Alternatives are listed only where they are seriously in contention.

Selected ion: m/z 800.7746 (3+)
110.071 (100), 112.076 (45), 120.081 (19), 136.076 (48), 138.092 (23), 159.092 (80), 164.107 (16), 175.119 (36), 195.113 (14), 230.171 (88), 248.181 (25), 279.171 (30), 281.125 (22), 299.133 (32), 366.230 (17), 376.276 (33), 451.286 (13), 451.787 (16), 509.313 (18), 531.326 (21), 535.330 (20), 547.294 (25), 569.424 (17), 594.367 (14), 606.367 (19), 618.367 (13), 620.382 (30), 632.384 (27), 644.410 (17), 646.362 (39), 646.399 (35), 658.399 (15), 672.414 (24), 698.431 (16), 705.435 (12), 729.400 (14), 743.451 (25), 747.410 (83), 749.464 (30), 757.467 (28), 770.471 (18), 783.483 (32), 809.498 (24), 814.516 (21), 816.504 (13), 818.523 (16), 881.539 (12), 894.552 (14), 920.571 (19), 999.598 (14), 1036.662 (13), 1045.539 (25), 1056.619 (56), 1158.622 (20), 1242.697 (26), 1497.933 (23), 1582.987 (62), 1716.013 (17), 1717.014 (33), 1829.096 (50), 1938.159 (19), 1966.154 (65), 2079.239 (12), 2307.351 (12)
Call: (+229.16)-ETSVTPSNLWGGQGLLGVSIR [firm]
Modifications: a TMT 6/10/11-plex tag on the N-terminus
Chemical formula: C103[13C]4H175N28[15N]O33
Precursor error: +0.3 ppm
Explained intensity: 32%
Cleavages seen: 11 of 20
Matched peaks:
159.092: imm. W
175.119: y1
230.171: intact tag
531.326: y5
547.294: b3
618.367: a4
644.410: y6
646.362: b4
729.400: b5-18
747.410: b5
814.516: y8
999.598: y10
1045.539: b8
1056.619: y11
1158.622: b9
1242.697: y12

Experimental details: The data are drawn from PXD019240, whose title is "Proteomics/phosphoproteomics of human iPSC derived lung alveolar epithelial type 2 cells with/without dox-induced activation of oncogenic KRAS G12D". The sample was taken from Homo sapiens. Conditions of this sample: strain: iPSC line with NKX2-1 GFP and SFTPC tdTomato reporters; material: iPSC-derived alveolar epithelial type 2 cells; genotype: doxycycline-inducible KRAS G12D in AAVS1; extract: whole proteome; tmt mix: doxycycline vs vehicle. Protein digestion was performed with trypsin. Instrument | Q Exactive HF-X. The software merged each recognised isotope cluster into one peak at charge 1.